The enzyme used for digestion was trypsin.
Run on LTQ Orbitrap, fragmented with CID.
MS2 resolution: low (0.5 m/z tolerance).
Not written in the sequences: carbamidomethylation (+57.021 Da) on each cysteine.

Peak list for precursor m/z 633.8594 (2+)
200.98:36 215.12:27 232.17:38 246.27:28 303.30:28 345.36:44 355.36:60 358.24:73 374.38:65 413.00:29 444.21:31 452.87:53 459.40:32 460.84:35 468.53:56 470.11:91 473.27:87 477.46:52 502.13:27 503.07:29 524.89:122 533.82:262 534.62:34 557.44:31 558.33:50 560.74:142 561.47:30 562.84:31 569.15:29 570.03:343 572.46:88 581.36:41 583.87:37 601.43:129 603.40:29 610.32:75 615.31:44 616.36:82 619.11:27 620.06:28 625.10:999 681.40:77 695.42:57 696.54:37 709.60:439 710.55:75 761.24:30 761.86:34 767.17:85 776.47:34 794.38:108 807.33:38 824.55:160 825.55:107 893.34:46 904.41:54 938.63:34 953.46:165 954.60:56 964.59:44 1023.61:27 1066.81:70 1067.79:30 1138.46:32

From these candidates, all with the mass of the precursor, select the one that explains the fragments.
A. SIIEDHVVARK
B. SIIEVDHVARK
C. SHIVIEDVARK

A = SIIEDHVVARK.

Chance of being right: 0.99
Assignments: 303.30 -> y2, 374.38 -> y3, 473.27 -> y4, 524.89 -> y9-H2O++, 533.82 -> y9++, 558.33 -> b5, 560.74 -> b10++, 572.46 -> y5, 625.10 -> parent-H2O++, 695.42 -> b6, 709.60 -> y6, 710.55 -> y6 isotope, 776.47 -> b7-H2O, 794.38 -> b7, 824.55 -> y7, 825.55 -> y7 isotope, 953.46 -> y8, 954.60 -> y8 isotope, 964.59 -> b9, 1066.81 -> y9, 1067.79 -> y9 isotope